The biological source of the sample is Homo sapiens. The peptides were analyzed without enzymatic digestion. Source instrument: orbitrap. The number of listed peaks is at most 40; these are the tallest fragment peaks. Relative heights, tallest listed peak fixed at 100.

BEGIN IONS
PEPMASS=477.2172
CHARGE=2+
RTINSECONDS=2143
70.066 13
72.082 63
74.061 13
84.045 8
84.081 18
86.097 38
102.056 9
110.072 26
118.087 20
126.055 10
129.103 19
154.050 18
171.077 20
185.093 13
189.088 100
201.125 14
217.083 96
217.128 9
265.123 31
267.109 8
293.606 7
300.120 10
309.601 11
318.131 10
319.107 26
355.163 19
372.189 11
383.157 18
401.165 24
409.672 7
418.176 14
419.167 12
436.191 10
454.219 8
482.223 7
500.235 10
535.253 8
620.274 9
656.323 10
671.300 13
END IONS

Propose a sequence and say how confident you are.
SETTVGNM[Oxidation]V
ID confidence: very high

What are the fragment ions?
118.087 is y1 +V; 265.123 is y2 +M[Oxidation]; 436.191 is y4 +GN; 535.253 is y5 +V; 217.083 is b2 +SE; 318.131 is b3 +T; 201.125 is y2-CH4SO; 372.189 is y4-CH4SO; 418.176 is y4-H2O; 300.120 is b3-H2O; 401.165 is b4-H2O; 500.235 is b5-H2O; 671.300 is b7-H2O; 189.088 is a2; 319.107 is int. GNM[Oxidation]; 72.082 is immonium V; 74.061 is immonium T; 84.045 is immonium E-H2O; 102.056 is immonium E

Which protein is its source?
Translation initiation factor eIF2B subunit beta (EIF2B2, P49770), residues 74 to 82.